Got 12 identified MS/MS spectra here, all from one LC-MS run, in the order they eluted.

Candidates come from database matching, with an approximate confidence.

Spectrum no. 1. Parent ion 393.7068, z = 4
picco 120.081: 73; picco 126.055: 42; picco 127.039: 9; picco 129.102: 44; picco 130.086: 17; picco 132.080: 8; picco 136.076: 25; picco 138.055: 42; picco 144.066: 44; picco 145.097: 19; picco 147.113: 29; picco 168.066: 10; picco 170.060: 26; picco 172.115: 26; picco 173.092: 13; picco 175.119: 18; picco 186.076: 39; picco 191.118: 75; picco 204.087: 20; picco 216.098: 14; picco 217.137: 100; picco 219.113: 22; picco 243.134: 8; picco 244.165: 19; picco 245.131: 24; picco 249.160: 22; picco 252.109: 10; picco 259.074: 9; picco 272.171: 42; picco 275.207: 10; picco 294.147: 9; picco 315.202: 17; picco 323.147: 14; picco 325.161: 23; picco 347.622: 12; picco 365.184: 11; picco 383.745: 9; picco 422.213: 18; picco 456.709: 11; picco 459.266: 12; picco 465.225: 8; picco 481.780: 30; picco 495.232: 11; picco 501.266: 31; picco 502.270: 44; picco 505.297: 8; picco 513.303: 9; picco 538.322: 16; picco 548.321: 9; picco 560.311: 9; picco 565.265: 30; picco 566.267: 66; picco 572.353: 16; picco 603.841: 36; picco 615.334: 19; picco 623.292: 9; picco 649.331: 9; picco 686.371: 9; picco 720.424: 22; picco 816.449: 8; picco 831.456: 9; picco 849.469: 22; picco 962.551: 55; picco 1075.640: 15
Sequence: MILESKTEKK with O-linked sugar of composition HexNAc1Hex1 (+365.132 Da) (unlocalised) [0.90]
Annotation:
- 147.113: y1
- 275.207: y2
- 505.297: y4
- 720.424: y6
- 849.469: y7
- 962.551: y8
- 481.780: y8^2+
- 1075.640: y9
- 538.322: y9^2+
- 245.131: b2
- 129.102: y1-H2O
- 130.086: y1-NH3
- 831.456: y7-H2O
- 217.137: a2
- 138.055: ox HexNAc fragment
- 144.066: ox HexNAc fragment
- 168.066: ox HexNAc-2H2O
- 186.076: ox HexNAc-H2O
- 204.087: ox HexNAc
- 603.841: Y0^2+

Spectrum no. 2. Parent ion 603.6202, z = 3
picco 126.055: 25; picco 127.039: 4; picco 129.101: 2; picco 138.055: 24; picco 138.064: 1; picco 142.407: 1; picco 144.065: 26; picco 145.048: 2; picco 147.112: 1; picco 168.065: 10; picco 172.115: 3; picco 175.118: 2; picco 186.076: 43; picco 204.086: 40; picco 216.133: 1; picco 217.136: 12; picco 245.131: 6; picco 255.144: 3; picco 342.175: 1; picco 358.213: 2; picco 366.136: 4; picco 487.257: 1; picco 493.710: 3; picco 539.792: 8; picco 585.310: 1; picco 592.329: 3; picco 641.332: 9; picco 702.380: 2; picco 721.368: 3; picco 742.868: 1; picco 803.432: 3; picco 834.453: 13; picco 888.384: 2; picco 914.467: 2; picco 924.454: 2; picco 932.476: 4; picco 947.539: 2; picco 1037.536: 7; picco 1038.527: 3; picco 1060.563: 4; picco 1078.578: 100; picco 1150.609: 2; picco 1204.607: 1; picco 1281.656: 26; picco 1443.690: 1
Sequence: MILESKTEK plus O-linked sugar of composition HexNAc2Hex2 (+730.264 Da), site not determined [0.90]
Annotation:
- 147.112: y1
- 592.329: y5
- 721.368: y6
- 834.453: y7
- 947.539: y8
- 245.131: b2
- 358.213: b3
- 487.257: b4
- 702.380: b6
- 803.432: b7
- 932.476: b8
- 129.101: y1-H2O
- 914.467: b8-H2O
- 217.136: a2
- 138.055: ox HexNAc fragment
- 144.065: ox HexNAc fragment
- 168.065: ox HexNAc-2H2O
- 186.076: ox HexNAc-H2O
- 204.086: ox HexNAc
- 366.136: ox HexHexNAc
- 539.792: Y0^2+
- 641.332: Y1^2+
- 1078.578: Y0
- 1281.656: Y1
- 216.133: internal SK

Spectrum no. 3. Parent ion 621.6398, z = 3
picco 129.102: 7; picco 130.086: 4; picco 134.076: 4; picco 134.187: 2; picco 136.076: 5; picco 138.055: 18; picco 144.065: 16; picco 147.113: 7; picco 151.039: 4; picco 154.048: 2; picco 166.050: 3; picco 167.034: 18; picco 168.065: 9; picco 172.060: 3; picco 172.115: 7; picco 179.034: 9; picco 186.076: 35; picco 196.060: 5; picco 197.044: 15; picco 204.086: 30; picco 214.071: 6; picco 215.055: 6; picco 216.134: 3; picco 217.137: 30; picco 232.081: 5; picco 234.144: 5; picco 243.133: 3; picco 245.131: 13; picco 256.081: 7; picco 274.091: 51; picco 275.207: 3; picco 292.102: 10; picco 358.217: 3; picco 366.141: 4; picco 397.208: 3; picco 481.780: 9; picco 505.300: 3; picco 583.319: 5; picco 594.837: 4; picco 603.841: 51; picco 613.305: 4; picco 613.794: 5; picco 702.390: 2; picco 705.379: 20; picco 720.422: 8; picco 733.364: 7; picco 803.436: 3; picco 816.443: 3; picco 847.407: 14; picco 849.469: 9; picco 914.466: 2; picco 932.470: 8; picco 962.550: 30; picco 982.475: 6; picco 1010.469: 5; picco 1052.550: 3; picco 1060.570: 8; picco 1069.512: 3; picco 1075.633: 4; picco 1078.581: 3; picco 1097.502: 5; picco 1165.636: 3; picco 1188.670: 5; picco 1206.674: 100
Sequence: MILESKTEKK plus O-linked sugar of composition HexNAc1Hex1NeuAc1 (+656.228 Da), site not determined [0.90]
Annotation:
- 147.113: y1
- 275.207: y2
- 505.300: y4
- 720.422: y6
- 849.469: y7
- 962.550: y8
- 481.780: y8^2+
- 1075.633: y9
- 245.131: b2
- 358.217: b3
- 702.390: b6
- 803.436: b7
- 932.470: b8
- 1060.570: b9
- 129.102: y1-H2O
- 130.086: y1-NH3
- 914.466: b8-H2O
- 217.137: a2
- 138.055: ox HexNAc fragment
- 144.065: ox HexNAc fragment
- 168.065: ox HexNAc-2H2O
- 186.076: ox HexNAc-H2O
- 204.086: ox HexNAc
- 274.091: ox NeuAc-H2O
- 292.102: ox NeuAc
- 366.141: ox HexHexNAc
- 603.841: Y0^2+
- 705.379: Y1^2+
- 1206.674: Y0
- 216.134: internal SK
- 243.133: internal LE

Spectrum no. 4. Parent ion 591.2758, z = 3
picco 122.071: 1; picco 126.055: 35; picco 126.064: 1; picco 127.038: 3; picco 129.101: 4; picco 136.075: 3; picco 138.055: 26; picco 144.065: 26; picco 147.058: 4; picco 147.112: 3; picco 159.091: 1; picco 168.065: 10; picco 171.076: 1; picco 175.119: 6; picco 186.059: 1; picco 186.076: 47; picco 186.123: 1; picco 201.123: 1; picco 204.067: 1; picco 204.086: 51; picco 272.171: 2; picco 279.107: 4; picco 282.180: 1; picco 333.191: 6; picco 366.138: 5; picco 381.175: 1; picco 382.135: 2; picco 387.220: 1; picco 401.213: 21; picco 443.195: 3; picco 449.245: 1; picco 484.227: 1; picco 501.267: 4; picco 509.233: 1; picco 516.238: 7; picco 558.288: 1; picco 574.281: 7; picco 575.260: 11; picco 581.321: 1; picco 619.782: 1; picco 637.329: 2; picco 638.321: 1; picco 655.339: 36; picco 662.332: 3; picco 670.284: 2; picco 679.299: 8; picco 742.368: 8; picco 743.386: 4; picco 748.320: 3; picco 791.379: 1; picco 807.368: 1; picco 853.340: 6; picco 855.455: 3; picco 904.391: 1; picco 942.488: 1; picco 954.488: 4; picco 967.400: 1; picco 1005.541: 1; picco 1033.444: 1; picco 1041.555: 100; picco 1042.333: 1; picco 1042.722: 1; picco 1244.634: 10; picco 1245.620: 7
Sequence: VSLSPGPEQK + O-linked sugar of composition HexNAc2Hex2 (+730.264 Da) (site open) [0.90]
Annotation:
- 147.112: y1
- 501.267: y4
- 558.288: y5
- 655.339: y6
- 742.368: y7
- 855.455: y8
- 942.488: y9
- 387.220: b4
- 129.101: y1-H2O
- 637.329: y6-H2O
- 638.321: y6-NH3
- 282.180: b3-H2O
- 138.055: ox HexNAc fragment
- 144.065: ox HexNAc fragment
- 168.065: ox HexNAc-2H2O
- 186.076: ox HexNAc-H2O
- 204.086: ox HexNAc
- 366.138: ox HexHexNAc
- 1041.555: Y0
- 1244.634: Y1
- 201.123: internal SL
- 381.175: internal PGPE
- 509.233: internal PGPEQ

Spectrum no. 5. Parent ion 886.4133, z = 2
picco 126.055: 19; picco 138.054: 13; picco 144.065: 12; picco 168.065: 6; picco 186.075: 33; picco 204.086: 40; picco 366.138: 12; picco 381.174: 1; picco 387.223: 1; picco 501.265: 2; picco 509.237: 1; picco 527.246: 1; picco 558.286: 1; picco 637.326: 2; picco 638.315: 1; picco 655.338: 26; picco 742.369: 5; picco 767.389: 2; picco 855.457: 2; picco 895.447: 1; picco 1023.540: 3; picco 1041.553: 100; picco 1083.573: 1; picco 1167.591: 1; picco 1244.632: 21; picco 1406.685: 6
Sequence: VSLSPGPEQK, carrying O-linked sugar of composition HexNAc2Hex2 (+730.264 Da) at an undetermined site [0.90]
Annotation:
- 501.265: y4
- 558.286: y5
- 655.338: y6
- 742.369: y7
- 855.457: y8
- 387.223: b4
- 767.389: b8
- 895.447: b9
- 637.326: y6-H2O
- 638.315: y6-NH3
- 138.054: ox HexNAc fragment
- 144.065: ox HexNAc fragment
- 168.065: ox HexNAc-2H2O
- 186.075: ox HexNAc-H2O
- 204.086: ox HexNAc
- 366.138: ox HexHexNAc
- 1041.553: Y0
- 1244.632: Y1
- 381.174: internal PGPE
- 509.237: internal PGPEQ

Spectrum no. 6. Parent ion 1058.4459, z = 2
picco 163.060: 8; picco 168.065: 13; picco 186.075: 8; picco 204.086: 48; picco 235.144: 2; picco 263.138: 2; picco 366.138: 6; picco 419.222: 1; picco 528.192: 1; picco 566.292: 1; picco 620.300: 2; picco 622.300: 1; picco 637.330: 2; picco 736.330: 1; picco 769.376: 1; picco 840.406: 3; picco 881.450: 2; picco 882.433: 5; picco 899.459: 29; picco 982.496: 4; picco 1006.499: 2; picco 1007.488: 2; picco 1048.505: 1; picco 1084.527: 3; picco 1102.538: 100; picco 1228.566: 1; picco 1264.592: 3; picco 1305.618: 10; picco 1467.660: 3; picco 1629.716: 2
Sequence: YVAFN(HexNAc2Hex5)GTK [0.90]
PTMs: an N-glycan of composition HexNAc2Hex5 on N5
Cleavages seen: 3 of 7
Annotation:
- 419.222: y4
- 566.292: y5
- 637.330: y6
- 263.138: b2
- 620.300: y6-NH3
- 736.330: b7-NH3
- 235.144: a2
- 168.065: ox HexNAc-2H2O
- 186.075: ox HexNAc-H2O
- 204.086: ox HexNAc
- 366.138: ox HexHexNAc
- 528.192: ox Hex2HexNAc
- 899.459: Y0
- 1102.538: Y1
- 1305.618: Y2
- 1467.660: Y3
- 1629.716: Y4

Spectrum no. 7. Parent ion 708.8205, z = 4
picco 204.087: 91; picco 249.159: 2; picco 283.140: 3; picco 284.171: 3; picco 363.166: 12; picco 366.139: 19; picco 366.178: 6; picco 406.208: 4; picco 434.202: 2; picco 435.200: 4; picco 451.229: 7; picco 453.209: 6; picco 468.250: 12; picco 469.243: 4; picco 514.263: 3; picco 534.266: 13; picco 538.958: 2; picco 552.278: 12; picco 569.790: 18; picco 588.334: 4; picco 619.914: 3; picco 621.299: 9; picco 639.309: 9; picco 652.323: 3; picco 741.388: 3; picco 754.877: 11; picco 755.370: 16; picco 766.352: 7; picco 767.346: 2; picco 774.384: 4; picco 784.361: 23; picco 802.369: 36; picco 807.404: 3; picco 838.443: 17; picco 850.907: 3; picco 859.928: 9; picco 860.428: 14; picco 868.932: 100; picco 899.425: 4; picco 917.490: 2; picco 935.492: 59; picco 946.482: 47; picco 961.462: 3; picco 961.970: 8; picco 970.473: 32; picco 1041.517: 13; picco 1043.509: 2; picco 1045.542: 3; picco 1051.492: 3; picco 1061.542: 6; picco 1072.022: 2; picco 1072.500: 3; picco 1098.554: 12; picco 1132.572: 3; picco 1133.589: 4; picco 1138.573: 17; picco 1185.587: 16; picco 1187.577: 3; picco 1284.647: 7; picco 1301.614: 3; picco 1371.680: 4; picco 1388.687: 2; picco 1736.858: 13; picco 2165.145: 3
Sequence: IDHSVSYPPGAVTEHK + O-linked sugar of composition HexNAc3Hex3 (+1095.397 Da) (site open) [0.90]
Annotation:
- 284.171: y2
- 514.263: y4
- 741.388: y7
- 838.443: y8
- 935.492: y9
- 468.250: y9^2+
- 1098.554: y10
- 1185.587: y11
- 1284.647: y12
- 1371.680: y13
- 754.877: y14^2+
- 366.178: b3
- 453.209: b4
- 552.278: b5
- 639.309: b6
- 802.369: b7
- 899.425: b8
- 917.490: y9-H2O
- 435.200: b4-H2O
- 534.266: b5-H2O
- 621.299: b6-H2O
- 784.361: b7-H2O
- 204.087: ox HexNAc
- 366.139: ox HexHexNAc
- 868.932: Y0^2+
- 970.473: Y1^2+
- 1736.858: Y0

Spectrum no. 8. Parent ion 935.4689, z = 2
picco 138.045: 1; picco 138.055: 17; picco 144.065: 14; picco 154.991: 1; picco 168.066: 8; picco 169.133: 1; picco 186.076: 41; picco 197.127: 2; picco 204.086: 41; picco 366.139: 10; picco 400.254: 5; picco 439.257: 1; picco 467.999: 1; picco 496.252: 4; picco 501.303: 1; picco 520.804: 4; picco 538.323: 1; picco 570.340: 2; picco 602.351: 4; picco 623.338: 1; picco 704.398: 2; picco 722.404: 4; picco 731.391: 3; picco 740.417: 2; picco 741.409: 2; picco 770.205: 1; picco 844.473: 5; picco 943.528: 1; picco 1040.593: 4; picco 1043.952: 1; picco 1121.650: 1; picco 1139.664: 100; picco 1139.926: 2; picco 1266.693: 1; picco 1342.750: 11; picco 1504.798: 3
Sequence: VPVLETTPVGK with O-linked sugar of composition HexNAc2Hex2 (+730.264 Da) (unlocalised) [0.90]
Annotation:
- 400.254: y4
- 501.303: y5
- 602.351: y6
- 731.391: y7
- 844.473: y8
- 1040.593: y10
- 520.804: y10^2+
- 197.127: b2
- 538.323: b5
- 740.417: b7
- 722.404: b7-H2O
- 169.133: a2
- 138.055: ox HexNAc fragment
- 144.065: ox HexNAc fragment
- 168.066: ox HexNAc-2H2O
- 186.076: ox HexNAc-H2O
- 204.086: ox HexNAc
- 366.139: ox HexHexNAc
- 570.340: Y0^2+
- 1139.664: Y0
- 1342.750: Y1
- 439.257: internal PVLE

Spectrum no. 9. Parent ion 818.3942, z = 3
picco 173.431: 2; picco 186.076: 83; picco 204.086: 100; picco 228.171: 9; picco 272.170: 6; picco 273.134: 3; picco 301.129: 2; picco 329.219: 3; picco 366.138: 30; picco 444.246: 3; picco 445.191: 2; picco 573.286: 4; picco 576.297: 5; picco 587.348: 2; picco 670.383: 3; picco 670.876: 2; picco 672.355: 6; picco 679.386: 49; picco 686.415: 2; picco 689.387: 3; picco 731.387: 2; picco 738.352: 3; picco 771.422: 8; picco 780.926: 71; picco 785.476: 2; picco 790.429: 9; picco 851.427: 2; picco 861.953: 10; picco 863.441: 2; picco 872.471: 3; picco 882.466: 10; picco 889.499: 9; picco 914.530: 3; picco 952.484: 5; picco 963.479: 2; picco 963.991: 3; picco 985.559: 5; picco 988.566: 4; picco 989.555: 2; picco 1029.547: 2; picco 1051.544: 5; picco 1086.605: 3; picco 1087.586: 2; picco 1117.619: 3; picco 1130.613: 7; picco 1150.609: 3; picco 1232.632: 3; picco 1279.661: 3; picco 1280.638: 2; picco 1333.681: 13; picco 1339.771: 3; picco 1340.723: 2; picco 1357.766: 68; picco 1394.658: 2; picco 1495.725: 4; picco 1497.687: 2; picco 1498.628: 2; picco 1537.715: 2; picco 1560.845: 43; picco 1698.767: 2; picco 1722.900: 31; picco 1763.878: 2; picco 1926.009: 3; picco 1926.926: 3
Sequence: VKTDEVVTLTPR + O-linked sugar of composition HexNAc3Hex3 (+1095.397 Da) (site open) [0.90]
Annotation:
- 272.170: y2
- 587.348: y5
- 686.415: y6
- 785.476: y7
- 914.530: y8
- 1029.547: y9
- 1130.613: y10
- 228.171: b2
- 329.219: b3
- 444.246: b4
- 573.286: b5
- 672.355: b6
- 771.422: b7
- 872.471: b8
- 985.559: b9
- 1086.605: b10
- 186.076: ox HexNAc-H2O
- 204.086: ox HexNAc
- 366.138: ox HexHexNAc
- 679.386: Y0^2+
- 780.926: Y1^2+
- 1357.766: Y0
- 1560.845: Y1
- 445.191: internal TDEV

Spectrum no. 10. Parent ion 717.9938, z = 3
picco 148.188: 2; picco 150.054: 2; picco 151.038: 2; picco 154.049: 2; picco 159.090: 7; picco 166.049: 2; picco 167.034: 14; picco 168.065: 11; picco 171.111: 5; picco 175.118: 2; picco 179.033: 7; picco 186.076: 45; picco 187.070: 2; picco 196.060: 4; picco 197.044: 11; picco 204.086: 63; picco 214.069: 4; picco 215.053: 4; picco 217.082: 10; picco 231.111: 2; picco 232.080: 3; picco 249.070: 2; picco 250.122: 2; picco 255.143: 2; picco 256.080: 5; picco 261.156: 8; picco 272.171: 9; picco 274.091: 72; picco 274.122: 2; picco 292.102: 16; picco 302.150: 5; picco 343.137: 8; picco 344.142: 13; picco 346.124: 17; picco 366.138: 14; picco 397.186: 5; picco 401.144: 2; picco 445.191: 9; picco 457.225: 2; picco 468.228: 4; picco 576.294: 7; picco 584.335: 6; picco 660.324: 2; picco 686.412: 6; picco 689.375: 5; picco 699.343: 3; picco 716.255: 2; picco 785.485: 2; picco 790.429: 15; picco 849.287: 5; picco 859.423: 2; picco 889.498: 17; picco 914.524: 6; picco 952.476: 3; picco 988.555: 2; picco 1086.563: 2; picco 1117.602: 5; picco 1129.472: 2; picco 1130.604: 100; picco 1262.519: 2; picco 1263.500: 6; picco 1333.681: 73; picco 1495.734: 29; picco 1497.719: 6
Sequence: TDEVVTLTPR with O-linked sugar of composition HexNAc2Hex2NeuAc1 (+1021.360 Da); the site is not settled [0.90]
Annotation:
- 175.118: y1
- 272.171: y2
- 686.412: y6
- 785.485: y7
- 914.524: y8
- 217.082: b2
- 346.124: b3
- 445.191: b4
- 255.143: y2-NH3
- 168.065: ox HexNAc-2H2O
- 186.076: ox HexNAc-H2O
- 204.086: ox HexNAc
- 274.091: ox NeuAc-H2O
- 292.102: ox NeuAc
- 366.138: ox HexHexNAc
- 1130.604: Y0
- 1333.681: Y1
- 344.142: internal DEV

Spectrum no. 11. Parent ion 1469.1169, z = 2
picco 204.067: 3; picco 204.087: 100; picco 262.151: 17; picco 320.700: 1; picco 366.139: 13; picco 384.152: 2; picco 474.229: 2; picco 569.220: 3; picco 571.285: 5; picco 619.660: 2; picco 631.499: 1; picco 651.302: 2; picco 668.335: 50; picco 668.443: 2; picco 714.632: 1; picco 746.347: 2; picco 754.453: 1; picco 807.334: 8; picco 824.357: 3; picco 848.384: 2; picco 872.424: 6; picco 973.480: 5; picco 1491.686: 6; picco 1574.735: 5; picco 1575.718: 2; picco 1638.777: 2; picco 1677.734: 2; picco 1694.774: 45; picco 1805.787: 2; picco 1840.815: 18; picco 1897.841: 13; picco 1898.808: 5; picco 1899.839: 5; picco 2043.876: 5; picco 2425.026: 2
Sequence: FEN(HexNAc4Hex3Fuc1)QTGFPPPDSR picked at isotope +1 [0.90]
PTMs: an N-glycan of composition HexNAc4Hex3Fuc1 on N3
Cleavages seen: 6 of 12
Annotation:
- 262.151: y2
- 474.229: y4
- 571.285: y5
- 668.335: y6
- 872.424: y8
- 973.480: y9
- 824.357: b7
- 651.302: y6-NH3
- 807.334: b7-NH3
- 204.087: ox HexNAc
- 366.139: ox HexHexNAc
- 746.347: Y0^2+
- 1491.686: Y0
- 1694.774: Y1
- 1840.815: Y1+Fuc
- 1897.841: Y2

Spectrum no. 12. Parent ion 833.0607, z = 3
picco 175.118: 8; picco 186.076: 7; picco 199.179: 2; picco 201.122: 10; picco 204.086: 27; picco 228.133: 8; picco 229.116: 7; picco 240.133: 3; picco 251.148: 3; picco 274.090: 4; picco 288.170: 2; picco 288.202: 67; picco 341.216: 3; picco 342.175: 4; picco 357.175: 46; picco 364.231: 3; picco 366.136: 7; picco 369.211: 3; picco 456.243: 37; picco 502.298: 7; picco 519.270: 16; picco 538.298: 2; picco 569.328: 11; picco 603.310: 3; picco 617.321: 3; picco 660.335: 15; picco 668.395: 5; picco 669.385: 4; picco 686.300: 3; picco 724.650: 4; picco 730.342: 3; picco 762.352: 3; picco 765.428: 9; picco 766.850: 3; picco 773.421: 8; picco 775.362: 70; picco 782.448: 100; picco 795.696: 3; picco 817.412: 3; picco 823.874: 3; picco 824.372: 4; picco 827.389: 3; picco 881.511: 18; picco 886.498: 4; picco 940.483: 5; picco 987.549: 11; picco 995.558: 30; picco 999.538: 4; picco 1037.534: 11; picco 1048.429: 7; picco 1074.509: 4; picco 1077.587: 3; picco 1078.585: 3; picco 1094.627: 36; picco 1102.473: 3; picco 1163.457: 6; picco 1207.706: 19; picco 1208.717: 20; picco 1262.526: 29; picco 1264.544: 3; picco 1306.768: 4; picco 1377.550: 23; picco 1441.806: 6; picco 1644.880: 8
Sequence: LNNITIIGPLDMK, glycosylated (about 1054 Da of glycan, composition uncertain), taking the precursor as the M+1 isotope peak [0.90]
Annotation:
- 603.310: y5
- 660.335: y6
- 773.421: y7
- 886.498: y8
- 987.549: y9
- 228.133: b2
- 342.175: b3
- 669.385: b6
- 538.298: b5-H2O
- 186.076: ox HexNAc-H2O
- 204.086: ox HexNAc
- 366.136: ox HexHexNAc
- 1441.806: Y0
- 1644.880: Y1

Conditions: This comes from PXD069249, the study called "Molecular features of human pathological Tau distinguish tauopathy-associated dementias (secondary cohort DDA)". The biological source of the sample is Homo sapiens. Pathological Tau was isolated from post-mortem brain tissue of people with different tauopathies to find disease-specific molecular features. This subset compares progressive supranuclear palsy, corticobasal degeneration and Pick's disease in one brain region (Brodmann area 39). Brain homogenised, sarkosyl-insoluble fraction isolated, FASP digestion with trypsin, C18 desalting; nanoLC (120 min gradient, C18) on Q Exactive, label-free DDA with HCD. Conditions of this sample: material: brain tissue, Brodmann area 39; extract: sarkosyl-insoluble fraction; clinical group: progressive supranuclear palsy. Digestion enzyme: trypsin. Instrument: Q Exactive HF, HCD.